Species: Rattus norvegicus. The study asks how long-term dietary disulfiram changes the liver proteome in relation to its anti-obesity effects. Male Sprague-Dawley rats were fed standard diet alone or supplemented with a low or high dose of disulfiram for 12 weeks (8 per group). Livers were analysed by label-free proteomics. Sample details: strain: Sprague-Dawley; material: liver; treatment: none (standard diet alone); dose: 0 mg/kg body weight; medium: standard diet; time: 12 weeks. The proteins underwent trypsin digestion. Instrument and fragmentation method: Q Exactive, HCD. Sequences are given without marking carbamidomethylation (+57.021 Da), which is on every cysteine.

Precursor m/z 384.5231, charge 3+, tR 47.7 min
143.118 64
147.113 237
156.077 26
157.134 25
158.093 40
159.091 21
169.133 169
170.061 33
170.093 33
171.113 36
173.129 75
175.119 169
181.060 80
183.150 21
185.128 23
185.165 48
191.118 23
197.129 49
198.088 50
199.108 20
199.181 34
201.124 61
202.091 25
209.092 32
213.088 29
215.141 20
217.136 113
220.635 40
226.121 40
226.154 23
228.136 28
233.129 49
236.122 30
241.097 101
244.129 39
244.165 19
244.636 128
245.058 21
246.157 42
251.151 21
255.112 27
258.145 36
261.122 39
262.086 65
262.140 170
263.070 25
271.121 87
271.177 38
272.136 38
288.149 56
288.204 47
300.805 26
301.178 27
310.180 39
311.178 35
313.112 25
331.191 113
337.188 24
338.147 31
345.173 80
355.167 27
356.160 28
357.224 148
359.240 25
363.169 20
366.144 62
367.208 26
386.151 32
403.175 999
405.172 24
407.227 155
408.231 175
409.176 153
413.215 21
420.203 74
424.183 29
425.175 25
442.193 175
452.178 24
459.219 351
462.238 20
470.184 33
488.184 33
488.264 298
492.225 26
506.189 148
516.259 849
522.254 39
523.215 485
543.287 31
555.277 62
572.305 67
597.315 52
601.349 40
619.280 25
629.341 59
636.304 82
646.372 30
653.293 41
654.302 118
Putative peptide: MRDILNM[Oxidation]DK (99%)
Formula: C46H82N14O16S2; Monoisotopic mass: 1150.5475 Da; Matched intensity: 53%; Bond coverage: 7 of 8; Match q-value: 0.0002; Protein match: Carbamoyl-phosphate synthase [ammonia], mitochondrial (Cps1, P07756); Organism: Rattus norvegicus; Observed mass: 1150.547 Da
What each peak is: y(1) (147.113); y(2) (262.140); y(3) (409.176); y(4) (523.215); y(5) (636.304); b(2) (288.149); b(3) (403.175); b(3)++ (202.091); b(4) (516.259); b(5) (629.341); y(2)-H2O (244.129); y(4)-CH4SO (459.219); y(4)-NH3 (506.189); y(5)-CH4SO (572.305); y(5)-NH3 (619.280); b(2)-NH3 (271.121); b(3)-NH3 (386.151); a(4) (488.264); a(5) (601.349); LN internal (228.136); NM[Oxidation] internal (262.086); M[Oxidation]D internal (263.070); RD internal (272.136)